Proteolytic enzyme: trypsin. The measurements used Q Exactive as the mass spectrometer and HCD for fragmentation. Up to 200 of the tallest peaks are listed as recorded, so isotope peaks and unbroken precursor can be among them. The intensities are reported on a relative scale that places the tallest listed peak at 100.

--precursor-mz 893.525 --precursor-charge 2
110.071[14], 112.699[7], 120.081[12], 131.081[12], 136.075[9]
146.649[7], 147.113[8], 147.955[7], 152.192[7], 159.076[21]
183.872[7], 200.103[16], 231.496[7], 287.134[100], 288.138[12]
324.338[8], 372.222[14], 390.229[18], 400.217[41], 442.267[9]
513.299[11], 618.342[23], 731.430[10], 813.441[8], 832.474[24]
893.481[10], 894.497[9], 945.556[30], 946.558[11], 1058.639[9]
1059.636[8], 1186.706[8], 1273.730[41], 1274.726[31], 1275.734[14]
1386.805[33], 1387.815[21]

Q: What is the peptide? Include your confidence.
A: SAQIISQILTLLDGSVK - confident

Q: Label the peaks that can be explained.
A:
147.113	y1
390.229	y4
618.342	y6
731.430	y7
832.474	y8
945.556	y9
1058.639	y10
1186.706	y11
1273.730	y12
1386.805	y13
159.076	b2
287.134	b3
400.217	b4
513.299	b5
372.222	y4-H2O
131.081	a2
200.103	internal AQ
442.267	internal QIIS
288.138	b3+i
946.558	y9+i
1059.636	y10+i
1274.726	y12+i
1275.734	y12+2i
1387.815	y13+i

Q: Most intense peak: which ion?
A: m/z 287.134 corresponds to b3, i.e. the first 3 residues (SAQ), charge 1+.

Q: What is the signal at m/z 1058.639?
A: Assignment for m/z 1058.639: y10, i.e. the last 10 residues (ILTLLDGSVK), charge 1+.

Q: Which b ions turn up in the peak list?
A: b2, b3, b4 and b5.

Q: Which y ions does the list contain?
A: y1, y4, y6, y7, y8, y9, y10, y11, y12 and y13.